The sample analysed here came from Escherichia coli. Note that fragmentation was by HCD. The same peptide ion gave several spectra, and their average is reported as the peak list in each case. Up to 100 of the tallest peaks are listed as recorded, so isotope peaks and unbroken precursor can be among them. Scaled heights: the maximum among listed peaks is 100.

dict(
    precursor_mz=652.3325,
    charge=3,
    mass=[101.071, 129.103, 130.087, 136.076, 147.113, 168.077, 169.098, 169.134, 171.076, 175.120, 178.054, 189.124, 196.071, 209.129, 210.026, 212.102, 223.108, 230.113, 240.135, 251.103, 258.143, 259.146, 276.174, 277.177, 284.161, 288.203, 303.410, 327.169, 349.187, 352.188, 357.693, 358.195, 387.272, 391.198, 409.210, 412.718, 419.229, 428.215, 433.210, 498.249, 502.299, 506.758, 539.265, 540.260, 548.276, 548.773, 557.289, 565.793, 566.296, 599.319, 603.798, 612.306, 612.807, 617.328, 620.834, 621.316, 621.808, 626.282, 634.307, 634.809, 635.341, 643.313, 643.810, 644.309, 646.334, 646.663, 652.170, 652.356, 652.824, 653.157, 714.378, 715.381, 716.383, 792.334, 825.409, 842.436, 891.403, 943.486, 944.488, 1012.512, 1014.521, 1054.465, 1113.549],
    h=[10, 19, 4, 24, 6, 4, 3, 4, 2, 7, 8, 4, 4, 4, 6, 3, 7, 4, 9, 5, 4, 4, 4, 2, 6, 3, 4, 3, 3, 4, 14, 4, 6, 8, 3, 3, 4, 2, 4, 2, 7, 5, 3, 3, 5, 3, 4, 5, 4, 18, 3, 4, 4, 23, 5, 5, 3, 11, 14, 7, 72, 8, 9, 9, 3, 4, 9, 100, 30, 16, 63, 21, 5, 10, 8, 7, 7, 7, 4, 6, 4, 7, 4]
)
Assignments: 175.120 y1 +R, 288.203 y2 +I, 387.272 y3 +V, 502.299 y4 +D, 617.328 y5 +D, 714.378 y6 +P, 357.693 y6(2+), 842.436 y7 +Q, 943.486 y8 +T, 1014.521 y9 +A, 240.135 b2 +Q(pyro)K, 327.169 b3 +S, 428.215 b4 +T, 1012.512 b9, 506.758 b9(2+), 1113.549 b10 +T, 557.289 b10(2+), 621.316 b11(2+) +Q, 599.319 y5-H2O, 825.409 y7-NH3, 412.718 y7-H2O(2+), 223.108 b2-NH3, 498.249 b9-NH3(2+), 548.276 b10-H2O(2+), 612.306 b11-H2O(2+), 646.334 prec-H2O(3+), 646.663 prec-NH3(3+), 212.102 int TQ-H2O, 230.113 int TQ, 540.260 int PDDVI, 101.071 imm Q, 358.195 y6(2+) 13C, 548.773 b10-H2O(2+) 13C, 612.807 b11-H2O(2+) 13C, 621.808 b11(2+) 13C, 715.381 y6 13C, 716.383 y6 13C2, 944.488 y8 13C
Suggested sequence: Q(pyro)KSTKQQEATQPDDVIR
Estimated probability: 0.99
Other candidates: none
Molecular formula: C81H135N25O31
Calculated monoisotopic mass: 1953.9756 Da
Intensity explained: 39%
Organism: Escherichia coli